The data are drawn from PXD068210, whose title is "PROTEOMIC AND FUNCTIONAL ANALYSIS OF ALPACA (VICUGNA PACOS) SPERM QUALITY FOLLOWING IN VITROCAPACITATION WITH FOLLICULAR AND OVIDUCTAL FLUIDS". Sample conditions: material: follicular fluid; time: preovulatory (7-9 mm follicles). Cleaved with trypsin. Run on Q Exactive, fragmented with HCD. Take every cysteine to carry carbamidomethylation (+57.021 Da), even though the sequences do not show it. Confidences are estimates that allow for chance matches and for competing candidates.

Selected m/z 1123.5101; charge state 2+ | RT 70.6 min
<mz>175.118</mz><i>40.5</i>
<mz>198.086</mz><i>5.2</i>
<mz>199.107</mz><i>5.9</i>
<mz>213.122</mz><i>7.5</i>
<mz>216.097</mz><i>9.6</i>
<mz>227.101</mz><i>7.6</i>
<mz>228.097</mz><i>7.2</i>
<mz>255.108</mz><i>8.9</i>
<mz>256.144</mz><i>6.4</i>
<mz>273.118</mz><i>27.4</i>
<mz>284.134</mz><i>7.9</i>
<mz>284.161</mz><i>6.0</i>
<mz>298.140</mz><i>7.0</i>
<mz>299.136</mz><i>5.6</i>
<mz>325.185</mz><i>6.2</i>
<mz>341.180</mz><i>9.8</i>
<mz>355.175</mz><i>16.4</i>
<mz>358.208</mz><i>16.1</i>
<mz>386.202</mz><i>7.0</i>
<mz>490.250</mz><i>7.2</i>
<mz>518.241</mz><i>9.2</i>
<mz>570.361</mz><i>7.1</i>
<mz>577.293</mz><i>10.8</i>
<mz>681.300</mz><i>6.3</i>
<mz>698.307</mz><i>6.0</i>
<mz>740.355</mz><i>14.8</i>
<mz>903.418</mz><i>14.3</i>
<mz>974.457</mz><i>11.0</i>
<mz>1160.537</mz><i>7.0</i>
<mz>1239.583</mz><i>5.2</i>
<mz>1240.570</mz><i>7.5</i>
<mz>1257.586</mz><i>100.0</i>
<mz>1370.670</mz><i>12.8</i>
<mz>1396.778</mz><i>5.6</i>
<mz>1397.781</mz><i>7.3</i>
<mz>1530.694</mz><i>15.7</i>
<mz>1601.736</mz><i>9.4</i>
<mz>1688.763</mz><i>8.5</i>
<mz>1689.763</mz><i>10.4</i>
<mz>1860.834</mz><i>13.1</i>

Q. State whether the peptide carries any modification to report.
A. No.

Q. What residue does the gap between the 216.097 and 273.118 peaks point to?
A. Measured gap 57.021 versus residue mass 57.021: a match to glycine (G).

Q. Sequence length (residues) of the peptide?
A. The peptide is 21 residues long.

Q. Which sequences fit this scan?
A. SGAGIGDSACIPWAYYSTVDR
Certainty: 0.99

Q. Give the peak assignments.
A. 175.118 (y1+) | 198.086 (b3-H2O+) | 216.097 (b3+) | 255.108 (b4-H2O+) | 273.118 (b4+) | 355.175 (internal PWA) | 358.208 (a5+) | 386.202 (b5+) | 518.241 (internal PWAY) | 577.293 (y5+) | 681.300 (internal PWAYY) | 698.307 (b9-H2O+) | 740.355 (y6+) | 903.418 (y7+) | 974.457 (y8+) | 1160.537 (y9+) | 1239.583 (y10-H2O+) | 1240.570 (y10-NH3+) | 1257.586 (y10+) | 1370.670 (y11+) | 1530.694 (y12+) | 1601.736 (y13+) | 1688.763 (y14+) | 1689.763 (y14+ isotope)

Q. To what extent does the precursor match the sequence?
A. The calculated m/z equals 1123.5128; accordingly, the error equals -2.4 ppm.

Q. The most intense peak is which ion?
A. m/z 1257.586 represents y10+, namely the last 10 residues (PWAYYSTVDR), charge 1+.